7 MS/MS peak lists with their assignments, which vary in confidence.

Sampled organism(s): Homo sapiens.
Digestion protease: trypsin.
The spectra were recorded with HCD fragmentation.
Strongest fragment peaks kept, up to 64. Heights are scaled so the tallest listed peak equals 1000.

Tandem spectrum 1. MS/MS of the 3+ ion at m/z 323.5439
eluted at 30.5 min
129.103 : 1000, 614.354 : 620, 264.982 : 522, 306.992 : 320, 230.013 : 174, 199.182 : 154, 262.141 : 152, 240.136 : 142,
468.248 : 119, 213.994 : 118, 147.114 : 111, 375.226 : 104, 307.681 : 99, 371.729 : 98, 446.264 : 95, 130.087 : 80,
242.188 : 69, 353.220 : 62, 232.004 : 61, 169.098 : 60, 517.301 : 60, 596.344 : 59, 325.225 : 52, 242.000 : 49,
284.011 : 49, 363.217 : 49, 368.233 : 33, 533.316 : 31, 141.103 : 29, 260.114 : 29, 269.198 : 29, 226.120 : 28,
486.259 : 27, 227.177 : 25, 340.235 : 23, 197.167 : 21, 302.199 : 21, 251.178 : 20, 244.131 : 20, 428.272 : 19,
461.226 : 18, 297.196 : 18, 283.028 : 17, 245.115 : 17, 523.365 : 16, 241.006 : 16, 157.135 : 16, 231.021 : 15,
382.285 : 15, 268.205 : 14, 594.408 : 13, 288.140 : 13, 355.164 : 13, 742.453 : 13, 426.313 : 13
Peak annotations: y1 +K = 147.114, y2 +D = 262.141, y3 +L = 375.226, y4 +A = 446.264, y5 +A = 517.301, y6 +P = 614.354, y6^2 = 307.681, y7 +K = 742.453, y7^2 = 371.729, y8^2 +I = 428.272, b2 +LI = 227.177, b5 +KPA = 523.365, y1-H2O = 129.103, y1-NH3 = 130.087, y2-H2O = 244.131, y2-NH3 = 245.115, y6-H2O = 596.344, y7-NH3^2 = 363.217, a2 = 199.182, PAA internal = 240.136, KPA internal = 297.196, PAAL internal = 353.220, KPAA internal = 368.233, PAALD internal = 468.248
Likeliest peptide: LIKPAALDK (very strong, 99%)
Molecular formula: C45H81N11O12
Calculated mass: 967.6066 Da
Share of listed intensity explained: 63%
Protein: Centrosomal protein of 162 kDa (CEP162, Q5TB80)
Neutral mass: 967.610 Da

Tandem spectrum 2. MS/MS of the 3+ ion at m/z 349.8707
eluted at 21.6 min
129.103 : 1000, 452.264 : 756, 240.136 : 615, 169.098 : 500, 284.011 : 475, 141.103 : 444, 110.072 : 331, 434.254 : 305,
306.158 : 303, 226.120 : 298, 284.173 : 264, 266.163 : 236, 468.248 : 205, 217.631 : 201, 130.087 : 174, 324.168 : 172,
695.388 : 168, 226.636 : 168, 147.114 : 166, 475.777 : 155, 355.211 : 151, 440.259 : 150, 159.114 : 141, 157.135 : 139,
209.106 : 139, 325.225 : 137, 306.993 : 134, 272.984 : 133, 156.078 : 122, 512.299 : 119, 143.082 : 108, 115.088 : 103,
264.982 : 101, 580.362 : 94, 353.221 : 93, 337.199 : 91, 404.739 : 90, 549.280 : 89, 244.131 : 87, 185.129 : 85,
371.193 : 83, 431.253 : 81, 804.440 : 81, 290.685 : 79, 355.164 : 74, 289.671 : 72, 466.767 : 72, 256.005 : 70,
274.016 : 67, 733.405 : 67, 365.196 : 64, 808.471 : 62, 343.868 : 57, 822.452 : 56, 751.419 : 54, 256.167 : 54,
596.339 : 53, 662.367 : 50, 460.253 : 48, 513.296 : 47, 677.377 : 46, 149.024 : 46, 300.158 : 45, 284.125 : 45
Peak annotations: y1 +K = 147.114, y2 +H = 284.173, y3 +A = 355.211, y4 +P = 452.264, y4^2 = 226.636, y5 +K = 580.362, y5^2 = 290.685, y6 +D = 695.388, y7 +L = 808.471, y7^2 = 404.739, y8^2 +A = 440.259, y9^2 +A = 475.777, b2 +PA = 169.098, b3 +A = 240.136, b4 +L = 353.221, b5 +D = 468.248, b6 +K = 596.339, y1-H2O = 129.103, y1-NH3 = 130.087, y2-H2O = 266.163, y3-H2O = 337.199, y4-H2O = 434.254, y6-H2O = 677.377, y8-H2O^2 = 431.253, y9-H2O^2 = 466.767, b6-H2O^2 = 289.671, a2 = 141.103, a4 = 325.225, parent-H2O^3 = 343.868, AA-CO internal = 115.088, AA internal = 143.082, AL-CO internal = 157.135, AL internal = 185.129, AH internal = 209.106, DK internal = 244.131, AAL internal = 256.167, ALD internal = 300.158, PAH internal = 306.158, AALD internal = 371.193, immonium H = 110.072
Likeliest peptide: PAALDKPAHK (very strong, 99%)
Molecular formula: C47H78N14O13
Calculated mass: 1046.5873 Da
Share of listed intensity explained: 74%
Protein: Centrosomal protein of 162 kDa (CEP162, Q5TB80)
Neutral mass: 1046.590 Da

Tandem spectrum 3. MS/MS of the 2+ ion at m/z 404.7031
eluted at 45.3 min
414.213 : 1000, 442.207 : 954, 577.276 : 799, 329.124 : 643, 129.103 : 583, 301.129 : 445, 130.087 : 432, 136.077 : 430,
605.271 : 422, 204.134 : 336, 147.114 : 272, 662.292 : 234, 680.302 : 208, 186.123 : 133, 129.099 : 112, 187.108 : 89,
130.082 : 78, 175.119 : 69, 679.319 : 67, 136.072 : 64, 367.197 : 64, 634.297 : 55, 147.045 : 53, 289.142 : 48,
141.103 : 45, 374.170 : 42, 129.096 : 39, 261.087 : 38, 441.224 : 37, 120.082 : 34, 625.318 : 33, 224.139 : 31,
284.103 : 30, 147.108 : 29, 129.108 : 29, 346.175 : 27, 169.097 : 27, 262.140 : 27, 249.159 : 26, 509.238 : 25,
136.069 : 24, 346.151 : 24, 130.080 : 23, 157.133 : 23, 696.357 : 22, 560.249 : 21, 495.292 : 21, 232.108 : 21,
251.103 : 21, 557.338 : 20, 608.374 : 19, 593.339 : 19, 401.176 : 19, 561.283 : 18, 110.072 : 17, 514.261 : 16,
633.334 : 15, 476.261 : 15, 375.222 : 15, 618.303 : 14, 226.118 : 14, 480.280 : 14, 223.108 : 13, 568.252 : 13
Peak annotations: no ion series assigned
Likeliest peptide: none found
Neutral mass: 807.392 Da

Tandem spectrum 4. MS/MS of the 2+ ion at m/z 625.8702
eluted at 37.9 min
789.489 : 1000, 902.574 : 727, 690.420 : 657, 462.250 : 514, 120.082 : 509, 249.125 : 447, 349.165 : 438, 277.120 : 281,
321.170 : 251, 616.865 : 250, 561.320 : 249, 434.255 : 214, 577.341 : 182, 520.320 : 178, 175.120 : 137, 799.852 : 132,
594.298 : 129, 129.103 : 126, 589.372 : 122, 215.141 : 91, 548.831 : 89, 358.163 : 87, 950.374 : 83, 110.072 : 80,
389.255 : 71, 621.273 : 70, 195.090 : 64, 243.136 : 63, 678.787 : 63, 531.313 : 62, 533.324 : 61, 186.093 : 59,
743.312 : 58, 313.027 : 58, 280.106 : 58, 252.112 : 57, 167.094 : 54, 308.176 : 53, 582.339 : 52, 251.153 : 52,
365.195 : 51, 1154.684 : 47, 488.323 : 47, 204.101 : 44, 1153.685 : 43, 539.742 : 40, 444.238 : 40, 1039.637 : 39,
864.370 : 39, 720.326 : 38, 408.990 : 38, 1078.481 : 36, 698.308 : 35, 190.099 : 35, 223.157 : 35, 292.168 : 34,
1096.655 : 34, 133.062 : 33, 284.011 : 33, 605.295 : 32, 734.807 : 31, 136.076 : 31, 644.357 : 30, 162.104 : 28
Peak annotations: y1 +R = 175.120, y3 +TL = 389.255, y4 +V = 488.323, y5 +T = 589.372, y6 +T = 690.420, y7 +V = 789.489, y8 +L = 902.574, y9 +H = 1039.637, y9^2 = 520.320, y10 +G = 1096.655, y10^2 = 548.831, y11 +G = 1153.685, y11^2 = 577.341, b4 = 349.165, b5 +L = 462.250, b6 +V = 561.320, b5-H2O = 444.238, b7-H2O = 644.357, a4 = 321.170, a5 = 434.255, a6 = 533.324, parent-H2O^2 = 616.865, GH-CO internal = 167.094, GH internal = 195.090, TL internal = 215.141, HL-CO internal = 223.157, HL internal = 251.153, GGH internal = 252.112, GHL internal = 308.176, GGHL internal = 365.195, immonium H = 110.072, y11 M+1 = 1154.684
Likeliest peptide: PGGHLVTTVTLR (very strong, 99%)
Molecular formula: C55H95N17O16
Calculated mass: 1249.7143 Da
Share of listed intensity explained: 68%
Protein: Indolethylamine N-methyltransferase (INMT, O95050)
Neutral mass: 1249.726 Da

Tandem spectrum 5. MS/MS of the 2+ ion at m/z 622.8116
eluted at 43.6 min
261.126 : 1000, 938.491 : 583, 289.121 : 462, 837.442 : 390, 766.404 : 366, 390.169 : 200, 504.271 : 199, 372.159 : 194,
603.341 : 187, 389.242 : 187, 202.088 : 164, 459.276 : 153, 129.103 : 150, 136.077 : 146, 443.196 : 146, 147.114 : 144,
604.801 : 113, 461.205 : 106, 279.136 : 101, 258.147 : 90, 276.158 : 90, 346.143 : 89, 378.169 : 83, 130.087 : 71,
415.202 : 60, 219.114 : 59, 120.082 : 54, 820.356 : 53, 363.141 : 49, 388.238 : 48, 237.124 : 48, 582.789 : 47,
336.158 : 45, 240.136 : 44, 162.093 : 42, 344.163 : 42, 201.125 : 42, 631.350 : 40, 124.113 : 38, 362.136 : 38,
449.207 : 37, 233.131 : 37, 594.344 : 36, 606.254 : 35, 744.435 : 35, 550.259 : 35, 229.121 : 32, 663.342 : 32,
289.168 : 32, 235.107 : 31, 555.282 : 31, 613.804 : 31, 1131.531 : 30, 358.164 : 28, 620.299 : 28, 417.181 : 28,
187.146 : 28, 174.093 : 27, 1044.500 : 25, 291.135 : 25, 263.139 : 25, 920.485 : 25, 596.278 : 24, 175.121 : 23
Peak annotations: y1 +K = 147.114, y2 +E = 276.158, y3 +L = 389.242, y4 +D = 504.271, y5 +V = 603.341, y6 +Y = 766.404, y7 +A = 837.442, y8 +T = 938.491, y1-H2O = 129.103, y1-NH3 = 130.087, y2-H2O = 258.147, y8-H2O = 920.485, b2-H2O = 289.121, b3-H2O = 390.169, b4-H2O = 461.205, a2 = 279.136, parent-H2O^2 = 613.804, DL-CO internal = 201.125, DL internal = 229.121, YV internal = 263.139, YTA internal = 336.158, DLE internal = 358.164, YVD internal = 378.169, AYVD internal = 449.207, immonium Y = 136.077
Likeliest peptide: (+42.01)-TYTAYVDLEK (very strong, 99%)
Molecular formula: C57H85N11O20
Calculated mass: 1243.5972 Da
Share of listed intensity explained: 56%
Protein: Tyrosine--tRNA ligase, cytoplasmic (YARS1, P54577)
Neutral mass: 1243.609 Da

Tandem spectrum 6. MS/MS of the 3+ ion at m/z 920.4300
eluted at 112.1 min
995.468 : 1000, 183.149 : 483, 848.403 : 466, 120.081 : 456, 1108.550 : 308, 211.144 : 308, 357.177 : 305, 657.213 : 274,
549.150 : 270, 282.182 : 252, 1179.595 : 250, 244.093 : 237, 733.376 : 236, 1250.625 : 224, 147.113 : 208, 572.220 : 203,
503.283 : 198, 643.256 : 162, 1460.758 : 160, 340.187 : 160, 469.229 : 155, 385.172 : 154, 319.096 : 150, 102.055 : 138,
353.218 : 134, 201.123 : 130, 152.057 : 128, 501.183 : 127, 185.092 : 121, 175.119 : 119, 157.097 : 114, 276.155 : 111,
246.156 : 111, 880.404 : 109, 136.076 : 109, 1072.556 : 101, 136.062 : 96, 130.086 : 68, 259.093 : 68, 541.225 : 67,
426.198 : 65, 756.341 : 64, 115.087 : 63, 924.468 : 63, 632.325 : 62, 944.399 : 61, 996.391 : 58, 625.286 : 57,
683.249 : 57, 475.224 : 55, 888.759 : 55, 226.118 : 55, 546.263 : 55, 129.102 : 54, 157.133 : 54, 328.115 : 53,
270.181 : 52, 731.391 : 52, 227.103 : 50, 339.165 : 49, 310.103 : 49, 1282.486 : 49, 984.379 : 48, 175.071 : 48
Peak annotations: y1 +K = 147.113, y2 +E = 276.155, y4 +NL = 503.283, y5 +E = 632.325, y6 +T = 733.376, y7 +D = 848.403, y8 +F = 995.468, y9 +I = 1108.550, y10 +A = 1179.595, y11 +A = 1250.625, y13 +PI = 1460.758, y1-H2O = 129.102, y1-NH3 = 130.086, y9-NH3^2 = 546.263, a1 = 102.055, SP-CO internal = 157.097, SS internal = 175.071, PI-CO internal = 183.149, SP internal = 185.092, PI internal = 211.144, EN internal = 244.093, EE internal = 259.093, PIA internal = 282.182, ENL-H2O internal = 339.165, PIAA internal = 353.218, ENL internal = 357.177, immonium F = 120.081
Likeliest peptide: (+42.01)-SSSFSDTLEESSPIAAIFDTENLEK (strong, 90%)
Molecular formula: C119H183N27O48
Calculated mass: 2758.2709 Da
Share of listed intensity explained: 62%
Protein: Desmoplakin (DSP, P15924)
Neutral mass: 2758.268 Da

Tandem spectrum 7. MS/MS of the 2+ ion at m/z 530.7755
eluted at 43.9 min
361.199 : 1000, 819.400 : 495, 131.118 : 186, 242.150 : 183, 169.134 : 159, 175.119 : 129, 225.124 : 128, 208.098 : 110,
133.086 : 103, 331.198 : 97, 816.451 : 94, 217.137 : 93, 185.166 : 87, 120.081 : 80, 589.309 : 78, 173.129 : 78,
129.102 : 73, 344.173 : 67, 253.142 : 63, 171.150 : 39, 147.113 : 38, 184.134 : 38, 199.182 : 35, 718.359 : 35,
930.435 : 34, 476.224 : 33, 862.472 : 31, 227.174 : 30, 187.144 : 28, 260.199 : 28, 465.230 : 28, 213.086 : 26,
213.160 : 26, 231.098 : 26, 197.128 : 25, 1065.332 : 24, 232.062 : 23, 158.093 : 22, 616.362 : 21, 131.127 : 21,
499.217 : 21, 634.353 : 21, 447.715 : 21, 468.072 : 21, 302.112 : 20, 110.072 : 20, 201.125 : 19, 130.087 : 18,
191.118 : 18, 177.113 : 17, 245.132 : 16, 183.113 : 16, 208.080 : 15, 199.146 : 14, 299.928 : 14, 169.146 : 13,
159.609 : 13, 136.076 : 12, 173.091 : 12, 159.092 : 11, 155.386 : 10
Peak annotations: y1 +R = 175.119, y2 +W = 361.199, y3 +D = 476.224, y4 +L = 589.309, y5 +E = 718.359, y6 +T = 819.400, b2 +LQ = 242.150, y1-NH3 = 158.093, y2-NH3 = 344.173, y7-NH3 = 930.435, y7-H2O^2 = 465.230, b2-NH3 = 225.124, TE-H2O internal = 213.086, TE internal = 231.098, DW internal = 302.112, immonium W = 159.092
Likeliest peptide: LQTELDWR (very strong, 99%)
Molecular formula: C47H73N13O15
Calculated mass: 1059.5349 Da
Share of listed intensity explained: 54%
Protein: Butyrophilin-like protein 9 (BTNL9, Q6UXG8)
Neutral mass: 1059.536 Da